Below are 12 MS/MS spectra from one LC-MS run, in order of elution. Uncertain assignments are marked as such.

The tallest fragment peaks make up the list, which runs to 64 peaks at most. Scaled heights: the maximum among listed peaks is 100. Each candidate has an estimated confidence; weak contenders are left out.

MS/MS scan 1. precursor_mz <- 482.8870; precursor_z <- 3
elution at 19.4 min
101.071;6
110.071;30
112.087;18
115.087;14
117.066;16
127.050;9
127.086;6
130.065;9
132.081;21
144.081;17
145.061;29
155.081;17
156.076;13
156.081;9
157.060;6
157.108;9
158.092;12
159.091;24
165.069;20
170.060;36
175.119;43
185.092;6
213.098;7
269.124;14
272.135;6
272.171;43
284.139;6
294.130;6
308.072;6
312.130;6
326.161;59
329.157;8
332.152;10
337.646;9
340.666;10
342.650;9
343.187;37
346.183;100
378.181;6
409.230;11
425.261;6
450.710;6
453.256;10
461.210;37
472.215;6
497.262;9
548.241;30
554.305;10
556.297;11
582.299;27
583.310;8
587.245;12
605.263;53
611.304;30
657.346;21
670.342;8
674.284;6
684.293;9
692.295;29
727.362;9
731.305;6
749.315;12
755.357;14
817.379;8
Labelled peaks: {"y1": 175.119, "y3": 346.183, "y4": 461.210, "y5": 548.241, "y6": 605.263, "y7": 692.295, "y8": 749.315, "b2": 343.187, "b4": 497.262, "b5": 611.304, "b7": 755.357, "b7^2": 378.181, "y1-H2O": 157.108, "y1-NH3": 158.092, "y2-NH3": 272.135, "y3-NH3": 329.157, "y6-H2O^2": 294.130, "y7-H2O": 674.284, "y7-H2O^2": 337.646, "y8-H2O": 731.305, "b2-NH3": 326.161, "b6-H2O^2": 340.666, "a5": 583.310, "a7": 727.362, "int(SG-CO)": 117.066, "int(SG-H2O)": 127.050, "int(PG-CO)": 127.086, "int(SG)": 145.061, "int(PG)": 155.081, "int(PGN)": 269.124, "immonium R-NH3": 112.087, "immonium W": 159.091}
Best hit: WRPGNSGSGSDGNR
Conf.: very strong, 99%

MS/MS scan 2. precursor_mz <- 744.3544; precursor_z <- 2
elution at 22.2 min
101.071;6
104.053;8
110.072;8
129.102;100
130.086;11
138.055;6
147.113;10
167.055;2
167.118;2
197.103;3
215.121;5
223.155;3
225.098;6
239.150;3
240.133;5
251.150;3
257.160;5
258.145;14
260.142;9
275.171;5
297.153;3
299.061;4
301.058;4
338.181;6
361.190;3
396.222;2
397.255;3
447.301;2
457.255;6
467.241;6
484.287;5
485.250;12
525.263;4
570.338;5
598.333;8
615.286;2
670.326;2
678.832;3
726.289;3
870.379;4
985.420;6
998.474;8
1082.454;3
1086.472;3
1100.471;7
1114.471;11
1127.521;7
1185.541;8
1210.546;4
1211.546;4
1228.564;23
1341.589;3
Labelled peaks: {"y1": 147.113, "y2": 275.171, "y4": 525.263, "y9": 998.474, "y10": 1127.521, "y11": 1228.564, "y12^2": 678.832, "b2": 260.142, "b3": 361.190, "b10": 1114.471, "b12": 1341.589, "y1-H2O": 129.102, "y1-NH3": 130.086, "y2-H2O": 257.160, "y2-NH3": 258.145, "y11-H2O": 1210.546, "y11-NH3": 1211.546, "y12-NH3^2": 670.326, "a10": 1086.472, "immonium Q": 101.071, "immonium M": 104.053}
Best hit: MKTEGTTVDEVQK + a sodium ion in place of a proton (+21.982 Da) (site open)
Conf.: strong, 90%

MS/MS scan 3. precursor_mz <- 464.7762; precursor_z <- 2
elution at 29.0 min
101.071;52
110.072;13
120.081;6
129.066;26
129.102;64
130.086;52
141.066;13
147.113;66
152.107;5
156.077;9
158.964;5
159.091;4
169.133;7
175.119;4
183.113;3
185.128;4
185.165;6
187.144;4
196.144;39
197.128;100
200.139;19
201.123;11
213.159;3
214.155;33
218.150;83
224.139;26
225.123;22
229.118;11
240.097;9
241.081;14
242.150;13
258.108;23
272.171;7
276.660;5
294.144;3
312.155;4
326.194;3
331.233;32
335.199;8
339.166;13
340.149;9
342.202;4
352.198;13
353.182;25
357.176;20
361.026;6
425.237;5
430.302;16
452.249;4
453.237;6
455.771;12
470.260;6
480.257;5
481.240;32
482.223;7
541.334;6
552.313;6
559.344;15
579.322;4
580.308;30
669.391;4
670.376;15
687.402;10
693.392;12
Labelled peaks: {"y1": 147.113, "y2": 218.150, "y3": 331.233, "y4": 430.302, "y5": 559.344, "y6": 687.402, "b2": 242.150, "y1-H2O": 129.102, "y1-NH3": 130.086, "y2-H2O": 200.139, "y2-NH3": 201.123, "y6-NH3": 670.376, "b2-H2O": 224.139, "b2-NH3": 225.123, "b3-H2O": 352.198, "b3-NH3": 353.182, "b4-H2O": 481.240, "b4-NH3": 482.223, "b5-H2O": 580.308, "b6-H2O": 693.392, "a1": 101.071, "a2": 214.155, "precursor-H2O^2": 455.771, "int(IA)": 185.128, "int(VI-CO)": 185.165, "int(VI)": 213.159, "int(Q(+0.98)V)": 229.118, "int(QQ(+0.98))": 258.108, "int(Q(+0.98)VI)": 342.202, "int(QQ(+0.98)V)": 357.176, "int(LQQ(+0.98)V)": 470.260}
Best hit: QLQQ(+0.98)VIAK
Conf.: very strong, 99%

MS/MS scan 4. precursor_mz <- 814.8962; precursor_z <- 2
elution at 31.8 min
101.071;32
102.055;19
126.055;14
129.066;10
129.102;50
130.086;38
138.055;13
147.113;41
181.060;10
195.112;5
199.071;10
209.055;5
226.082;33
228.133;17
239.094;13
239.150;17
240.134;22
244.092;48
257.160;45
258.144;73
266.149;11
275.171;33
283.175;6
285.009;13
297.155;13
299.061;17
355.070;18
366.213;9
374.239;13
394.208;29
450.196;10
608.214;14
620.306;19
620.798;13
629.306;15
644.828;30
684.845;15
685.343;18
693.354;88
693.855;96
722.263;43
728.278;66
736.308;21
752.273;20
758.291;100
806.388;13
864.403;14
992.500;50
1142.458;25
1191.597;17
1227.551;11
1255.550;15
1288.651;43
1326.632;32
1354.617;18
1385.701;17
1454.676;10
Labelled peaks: {"y1": 147.113, "y2": 275.171, "y3": 374.239, "y8": 992.500, "y10": 1191.597, "y11": 1288.651, "y11^2": 644.828, "y12": 1385.701, "y12^2": 693.354, "b2": 244.092, "b11": 1255.550, "b12": 1354.617, "y1-H2O": 129.102, "y1-NH3": 130.086, "y2-H2O": 257.160, "y2-NH3": 258.144, "y12-NH3^2": 684.845, "b2-H2O": 226.082, "a1": 102.055, "a11": 1227.551, "a12": 1326.632, "precursor-NH3^2": 806.388, "int(PP)": 195.112, "int(VQ)": 228.133, "int(PPA)": 266.149, "int(PAQ)": 297.155, "int(PPAQ)": 394.208, "immonium Q": 101.071, "y12-NH3^2 M+1": 685.343, "y12^2 M+1": 693.855}
Best hit: ENPPAQPQEEIVQK + a sodium ion in place of a proton (+21.982 Da) (site open)
Conf.: strong, 90%

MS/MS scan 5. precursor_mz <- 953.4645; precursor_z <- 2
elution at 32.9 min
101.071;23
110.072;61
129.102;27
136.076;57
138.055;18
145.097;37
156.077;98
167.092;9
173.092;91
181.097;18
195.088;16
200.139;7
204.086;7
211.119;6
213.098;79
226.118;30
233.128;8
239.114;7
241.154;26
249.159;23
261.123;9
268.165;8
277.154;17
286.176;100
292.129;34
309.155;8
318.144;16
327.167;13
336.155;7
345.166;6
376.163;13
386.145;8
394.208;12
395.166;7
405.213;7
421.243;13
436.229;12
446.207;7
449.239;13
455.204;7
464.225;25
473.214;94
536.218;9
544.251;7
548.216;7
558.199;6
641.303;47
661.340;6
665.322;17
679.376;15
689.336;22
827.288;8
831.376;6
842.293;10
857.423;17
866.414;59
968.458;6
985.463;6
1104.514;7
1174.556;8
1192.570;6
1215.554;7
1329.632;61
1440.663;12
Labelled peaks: {"y1": 156.077, "y2": 213.098, "y3": 376.163, "y4": 473.214, "y5": 544.251, "y6": 641.303, "y8": 866.414, "y10": 1104.514, "y12": 1329.632, "y12^2": 665.322, "b2": 173.092, "b3": 286.176, "b4": 449.239, "y2-H2O": 195.088, "y4-H2O": 455.204, "y11-NH3": 1215.554, "y13-NH3": 1440.663, "b3-H2O": 268.165, "a2": 145.097, "a4": 421.243, "int(TH-CO)": 211.119, "int(QP)": 226.118, "int(PY-CO)": 233.128, "int(TH)": 239.114, "int(IY-CO)": 249.159, "int(PY)": 261.123, "int(IY)": 277.154, "int(YQ)": 292.129, "int(PQT-H2O)": 309.155, "int(PYG)": 318.144, "int(PQT)": 327.167, "int(PQPA)": 394.208, "int(IYQ)": 405.213, "int(PQTH)": 464.225, "int(PQTHPQ)": 689.336, "immonium Q": 101.071, "immonium H": 110.072, "immonium Y": 136.076}
Best hit: TAIYQPQTHPQPAPYGH
Conf.: very strong, 99%

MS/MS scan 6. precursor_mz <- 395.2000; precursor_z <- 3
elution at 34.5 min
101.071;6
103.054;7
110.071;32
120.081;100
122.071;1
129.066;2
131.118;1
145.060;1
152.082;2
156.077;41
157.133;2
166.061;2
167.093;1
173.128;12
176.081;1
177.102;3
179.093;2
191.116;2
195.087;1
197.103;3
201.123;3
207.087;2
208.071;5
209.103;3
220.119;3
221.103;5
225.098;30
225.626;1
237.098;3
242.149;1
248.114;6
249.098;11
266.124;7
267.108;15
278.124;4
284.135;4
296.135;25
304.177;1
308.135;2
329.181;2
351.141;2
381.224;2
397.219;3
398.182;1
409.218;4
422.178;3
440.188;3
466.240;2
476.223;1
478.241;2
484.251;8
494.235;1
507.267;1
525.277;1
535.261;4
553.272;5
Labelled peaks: {"y1": 156.077, "y2": 284.135, "y3": 397.219, "y4": 484.251, "b2": 225.098, "b3": 296.135, "b4": 409.218, "b6": 553.272, "y2-H2O": 266.124, "y2-NH3": 267.108, "y4-H2O": 466.240, "b2-H2O": 207.087, "b3-H2O": 278.124, "b5-H2O": 478.241, "b6-H2O": 535.261, "a2": 197.103, "a4": 381.224, "a6": 525.277, "int(SG)": 145.060, "int(LS-CO)": 173.128, "int(LS)": 201.123, "int(HA)": 209.103, "int(LQ)": 242.149, "int(SLQ)": 329.181, "immonium Q": 101.071, "immonium H": 110.071, "immonium F": 120.081}
Best hit: SHALSGFSLQH
Conf.: very strong, 99%

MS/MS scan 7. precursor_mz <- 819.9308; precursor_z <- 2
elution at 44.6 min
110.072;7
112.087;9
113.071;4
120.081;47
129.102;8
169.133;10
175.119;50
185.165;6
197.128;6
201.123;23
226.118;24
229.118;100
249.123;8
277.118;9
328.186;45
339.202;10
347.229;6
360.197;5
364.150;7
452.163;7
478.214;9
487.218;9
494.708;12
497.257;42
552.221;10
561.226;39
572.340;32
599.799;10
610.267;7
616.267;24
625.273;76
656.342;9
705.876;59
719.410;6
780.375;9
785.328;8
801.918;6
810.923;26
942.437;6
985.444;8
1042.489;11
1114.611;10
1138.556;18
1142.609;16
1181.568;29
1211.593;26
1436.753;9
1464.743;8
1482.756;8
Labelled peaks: {"y1": 175.119, "y3": 360.197, "y4": 497.257, "y11^2": 599.799, "y12^2": 656.342, "y13^2": 705.876, "b2": 229.118, "b3": 328.186, "b11": 1142.609, "b14": 1464.743, "y7-NH3": 785.328, "y9-NH3": 985.444, "y11-NH3": 1181.568, "a2": 201.123, "a11": 1114.611, "a14": 1436.753, "precursor-H2O^2": 810.923, "int(PV-CO)": 169.133, "int(PV)": 197.128, "immonium H": 110.072, "immonium R-NH3": 112.087}
Best hit: VEVLPVSLPGEHGQR plus a sodium ion in place of a proton (+21.982 Da), site not determined
Conf.: weak, 40%

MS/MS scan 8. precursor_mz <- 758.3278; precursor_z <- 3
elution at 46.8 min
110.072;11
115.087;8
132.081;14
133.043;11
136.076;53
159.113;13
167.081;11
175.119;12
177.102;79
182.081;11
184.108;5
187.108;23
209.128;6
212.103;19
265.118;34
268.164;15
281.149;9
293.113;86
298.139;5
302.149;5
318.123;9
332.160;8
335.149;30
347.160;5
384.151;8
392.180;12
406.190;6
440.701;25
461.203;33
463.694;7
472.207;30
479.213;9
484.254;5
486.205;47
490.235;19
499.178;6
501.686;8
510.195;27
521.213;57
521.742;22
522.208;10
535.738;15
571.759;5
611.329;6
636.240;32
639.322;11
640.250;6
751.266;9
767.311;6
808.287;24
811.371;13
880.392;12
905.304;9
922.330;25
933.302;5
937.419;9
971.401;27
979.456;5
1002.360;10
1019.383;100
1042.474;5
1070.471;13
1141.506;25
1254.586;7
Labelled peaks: {"y1": 175.119, "y2": 335.149, "y4": 521.213, "y5": 636.240, "y6": 751.266, "y7": 808.287, "y8": 922.330, "y9": 1019.383, "y9^2": 510.195, "b2": 302.149, "b5": 639.322, "b7": 811.371, "b7^2": 406.190, "b8": 971.401, "b8^2": 486.205, "b9": 1070.471, "b9^2": 535.738, "b10": 1141.506, "b11": 1254.586, "y2-NH3": 318.123, "y8-NH3": 905.304, "y9-NH3": 1002.360, "y9-NH3^2": 501.686, "b4-H2O": 484.254, "a1": 177.102, "a5": 611.329, "a9": 1042.474, "int(PN-CO)": 184.108, "int(PN)": 212.103, "int(PNGD)": 384.151, "int(PNGDD)": 499.178, "immonium H": 110.072, "immonium C(cam)": 133.043}
Best hit: (+57.02)-FPSLHGDC(+57.02)VALPNGDDGEC(+57.02)R
Conf.: weak, 60%
Lower-ranked matches: FPSLH(+57.02)GDC(+57.02)VALPNGDDGEC(+57.02)R - very weak, 10%

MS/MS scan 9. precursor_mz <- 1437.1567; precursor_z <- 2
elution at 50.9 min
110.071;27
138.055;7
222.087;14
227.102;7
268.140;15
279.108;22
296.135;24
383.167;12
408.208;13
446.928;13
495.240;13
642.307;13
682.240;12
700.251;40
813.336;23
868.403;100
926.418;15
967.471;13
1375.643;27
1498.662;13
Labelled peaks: {"y4": 408.208, "y5": 495.240, "y6": 642.307, "y8": 868.403, "y9": 967.471, "y13": 1375.643, "b2": 296.135, "b3": 383.167, "b6": 700.251, "b7": 813.336, "b8": 926.418, "b13": 1498.662, "b6-H2O": 682.240, "a2": 268.140, "int(PE)": 227.102, "immonium H": 110.071}
Best hit: (+57.02)-THSDSDILTNIEDPSSHVPEFSSSSK
Conf.: very weak, 30%
Lower-ranked matches: TH(+57.02)SDSDILTNIEDPSSHVPEFSSSSK - very weak, 10%

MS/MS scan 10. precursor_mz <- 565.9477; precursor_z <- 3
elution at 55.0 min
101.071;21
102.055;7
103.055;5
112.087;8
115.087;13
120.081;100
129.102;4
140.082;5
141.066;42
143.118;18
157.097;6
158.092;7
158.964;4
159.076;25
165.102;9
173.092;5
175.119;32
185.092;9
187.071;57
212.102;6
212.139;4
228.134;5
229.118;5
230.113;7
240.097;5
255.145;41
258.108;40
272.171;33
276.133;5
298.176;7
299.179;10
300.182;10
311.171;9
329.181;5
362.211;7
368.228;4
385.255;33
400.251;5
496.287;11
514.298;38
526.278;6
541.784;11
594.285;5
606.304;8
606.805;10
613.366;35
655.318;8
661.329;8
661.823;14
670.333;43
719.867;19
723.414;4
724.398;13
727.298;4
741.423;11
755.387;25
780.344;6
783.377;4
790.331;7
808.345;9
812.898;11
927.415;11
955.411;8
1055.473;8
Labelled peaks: {"y1": 175.119, "y2": 272.171, "y3": 385.255, "y4": 514.298, "y5": 613.366, "y6": 741.423, "y10^2": 606.304, "y11^2": 670.333, "y12^2": 719.867, "y13^2": 755.387, "y14^2": 812.898, "b2": 187.071, "b3": 258.108, "b8": 808.345, "b9": 955.411, "y1-NH3": 158.092, "y2-NH3": 255.145, "y3-NH3": 368.228, "y4-H2O": 496.287, "y6-H2O": 723.414, "y6-NH3": 724.398, "y6-H2O^2": 362.211, "y11-H2O^2": 661.329, "y11-NH3^2": 661.823, "b3-H2O": 240.097, "b8-H2O": 790.331, "a2": 159.076, "a3": 230.113, "a8": 780.344, "a9": 927.415, "int(AT)": 173.092, "int(VQ)": 228.134, "int(VE)": 229.118, "int(FQ)": 276.133, "immonium Q": 101.071, "immonium E": 102.055, "immonium R-NH3": 112.087, "immonium F": 120.081, "y10^2 M+1": 606.805}
Best hit: ADAVQEATFQVELPR and a sodium ion in place of a proton (+21.982 Da), position not fixed by the fragments
Conf.: strong, 90%

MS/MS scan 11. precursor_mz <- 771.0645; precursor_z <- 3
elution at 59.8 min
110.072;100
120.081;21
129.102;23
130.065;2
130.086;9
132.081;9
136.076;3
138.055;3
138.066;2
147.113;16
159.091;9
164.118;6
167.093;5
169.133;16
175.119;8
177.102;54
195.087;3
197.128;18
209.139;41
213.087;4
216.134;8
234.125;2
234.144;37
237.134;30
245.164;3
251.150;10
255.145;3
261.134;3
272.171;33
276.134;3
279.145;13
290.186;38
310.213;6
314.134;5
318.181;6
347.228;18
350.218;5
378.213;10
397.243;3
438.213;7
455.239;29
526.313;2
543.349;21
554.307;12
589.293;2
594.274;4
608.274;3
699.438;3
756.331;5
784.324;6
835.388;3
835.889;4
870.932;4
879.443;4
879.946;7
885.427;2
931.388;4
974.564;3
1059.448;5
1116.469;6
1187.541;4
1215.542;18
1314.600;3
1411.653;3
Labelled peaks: {"y1": 147.113, "y2": 234.144, "y3": 347.228, "y5": 543.349, "y7": 699.438, "y9": 974.564, "y16^2": 879.443, "b2": 318.181, "b3": 455.239, "b4": 554.307, "b14^2": 835.388, "y1-H2O": 129.102, "y1-NH3": 130.086, "y2-H2O": 216.134, "y16-NH3^2": 870.932, "a1": 177.102, "a2": 290.186, "a4": 526.313, "int(GH-CO)": 167.093, "int(VP-CO)": 169.133, "int(GH)": 195.087, "int(VP)": 197.128, "int(HV-CO)": 209.139, "int(PD)": 213.087, "int(HV)": 237.134, "int(LH)": 251.150, "int(FQ)": 276.134, "int(PVI)": 310.213, "int(PDT)": 314.134, "int(LHV)": 350.218, "int(PVIS)": 397.243, "immonium H": 110.072, "immonium F": 120.081, "b14^2 M+1": 835.889, "y16^2 M+1": 879.946}
Best hit: (+57.02)-FLHVPDTFEGHFQGVPVISK
Conf.: moderate, 65%

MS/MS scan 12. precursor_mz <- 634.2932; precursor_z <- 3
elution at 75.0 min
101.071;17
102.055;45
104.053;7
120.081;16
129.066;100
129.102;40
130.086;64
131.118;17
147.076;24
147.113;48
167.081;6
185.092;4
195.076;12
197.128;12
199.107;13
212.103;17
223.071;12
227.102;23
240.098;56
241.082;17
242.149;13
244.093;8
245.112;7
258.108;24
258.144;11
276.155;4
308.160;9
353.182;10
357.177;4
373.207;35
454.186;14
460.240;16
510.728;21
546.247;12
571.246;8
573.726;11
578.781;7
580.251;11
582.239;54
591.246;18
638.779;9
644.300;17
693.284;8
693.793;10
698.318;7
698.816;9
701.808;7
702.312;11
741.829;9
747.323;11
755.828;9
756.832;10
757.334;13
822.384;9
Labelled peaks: {"y1": 147.113, "y2": 276.155, "y3": 373.207, "y4": 460.240, "y10^2": 578.781, "y11^2": 644.300, "y12^2": 701.808, "y14^2": 822.384, "b2": 258.108, "y1-H2O": 129.102, "y1-NH3": 130.086, "y2-H2O": 258.144, "y13-H2O^2": 756.832, "y13-NH3^2": 757.334, "b2-H2O": 240.098, "b2-NH3": 241.082, "b3-H2O": 353.182, "a1": 102.055, "int(SP-H2O)": 167.081, "int(SP)": 185.092, "int(PE-CO)": 199.107, "int(PE)": 227.102, "int(QL)": 242.149, "int(QD)": 244.093, "int(LQD)": 357.177, "immonium Q": 101.071, "immonium M": 104.053, "immonium F": 120.081, "y12^2 M+1": 702.312}
Best hit: EQLQDMGLIDLFSPEK plus a calcium ion in place of two protons (+37.947 Da), site not determined
Conf.: strong, 90%

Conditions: The origin of the sample is Mus musculus. Sample details: strain: CD1; material: plasma; extract: heparin-bound fraction; health: normal pancreas. Protease: trypsin. The measurements were made on Q Exactive.